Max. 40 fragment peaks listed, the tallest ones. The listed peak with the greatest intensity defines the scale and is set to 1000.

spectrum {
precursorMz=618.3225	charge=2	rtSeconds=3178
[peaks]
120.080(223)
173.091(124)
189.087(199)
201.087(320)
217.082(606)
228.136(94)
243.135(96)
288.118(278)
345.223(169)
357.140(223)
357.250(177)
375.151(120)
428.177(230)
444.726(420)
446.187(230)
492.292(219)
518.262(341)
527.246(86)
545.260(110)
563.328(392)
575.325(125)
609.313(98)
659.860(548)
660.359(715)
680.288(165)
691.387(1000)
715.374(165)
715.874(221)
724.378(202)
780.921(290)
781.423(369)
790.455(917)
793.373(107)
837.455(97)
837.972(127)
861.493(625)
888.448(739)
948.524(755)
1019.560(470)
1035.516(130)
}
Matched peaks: 345.22 (y_3 +GLR) | 492.29 (y_4 +F) | 563.33 (y_5 +A) | 691.39 (y_6 +Q) | 790.46 (y_7 +V) | 861.49 (y_8 +A) | 948.52 (y_9 +S) | 1019.56 (y_10 +A) | 217.08 (b_2 +TD) | 288.12 (b_3 +A) | 375.15 (b_4 +S) | 446.19 (b_5 +A) | 545.26 (b_6 +V) | 357.14 (b_4-H2O) | 428.18 (b_5-H2O) | 527.25 (b_6-H2O) | 189.09 (a_2) | 609.31 (prec-H2O++) | 228.14 (internal VQ) | 120.08 (immonium F)
Putative peptide: TDASAVQAFGLR - confident, 99%
Formula: C53H86N16O18
Calculated monoisotopic mass: 1234.6306 Da
Mass error: -0.1 ppm
Matched intensity: 56%
From protein: Small ribosomal subunit protein eS24A (rps2401, O13784)
Protein positions: 50-61
Protein's organism: Schizosaccharomyces pombe
Measured neutral mass: 1234.630 Da
Residues the ladder does not order: T1-D2, G10-R12

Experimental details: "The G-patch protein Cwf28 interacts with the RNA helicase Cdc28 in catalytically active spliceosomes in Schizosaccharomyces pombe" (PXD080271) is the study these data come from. This sample is of Schizosaccharomyces pombe origin. Experimental condition: strain: h- cwf28-TAP::KanMX4; genotype: Cwf28 C-terminally TAP-tagged; material: tandem affinity purification eluate from cells; treatment: bait: Cwf28-TAP; medium: YE + 5S, 32 °C; extract: tandem affinity purification, tryptic digest. Enzymatic digestion was performed using trypsin. The peptide ions were fragmented by HCD; the mass spectrometer was LTQ Orbitrap Elite.